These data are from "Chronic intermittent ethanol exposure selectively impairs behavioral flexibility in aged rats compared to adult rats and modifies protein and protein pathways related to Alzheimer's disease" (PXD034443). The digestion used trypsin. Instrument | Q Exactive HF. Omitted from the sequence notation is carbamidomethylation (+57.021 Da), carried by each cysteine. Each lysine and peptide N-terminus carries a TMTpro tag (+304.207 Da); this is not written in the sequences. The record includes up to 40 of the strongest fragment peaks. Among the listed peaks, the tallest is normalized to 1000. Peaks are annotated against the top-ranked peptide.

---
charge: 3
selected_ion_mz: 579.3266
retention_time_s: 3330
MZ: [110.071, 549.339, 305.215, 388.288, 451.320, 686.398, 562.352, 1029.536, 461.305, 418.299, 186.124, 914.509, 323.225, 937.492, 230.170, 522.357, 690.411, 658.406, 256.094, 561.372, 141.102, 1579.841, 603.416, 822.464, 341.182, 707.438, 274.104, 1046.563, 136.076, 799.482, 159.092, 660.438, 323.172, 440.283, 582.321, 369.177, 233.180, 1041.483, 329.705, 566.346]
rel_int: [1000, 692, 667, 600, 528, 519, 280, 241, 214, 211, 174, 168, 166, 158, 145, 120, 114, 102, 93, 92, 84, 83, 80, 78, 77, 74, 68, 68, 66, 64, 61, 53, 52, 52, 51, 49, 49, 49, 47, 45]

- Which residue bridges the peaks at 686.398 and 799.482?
  Observed 113.084, residue mass 113.084, matched to leucine or isoleucine (L/I).

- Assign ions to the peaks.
  110.07 is imm(H), 305.22 is whole tag, 418.30 is b1+, 451.32 is y1+, 549.34 is b2+, 561.37 is y2-H2O+, 562.35 is y2-NH3+, 658.41 is a3+, 686.40 is b3+, 690.41 is y3-NH3+, 707.44 is y3+, 799.48 is b4+, 822.46 is y4+, 914.51 is b5+, 937.49 is y5+, 1029.54 is b6+

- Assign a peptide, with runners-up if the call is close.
  1. LMHIDDQQK (99%)

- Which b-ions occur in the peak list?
  b1, b2, b3, b4, b5 and b6.

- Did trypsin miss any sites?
  Missed cleavages: none.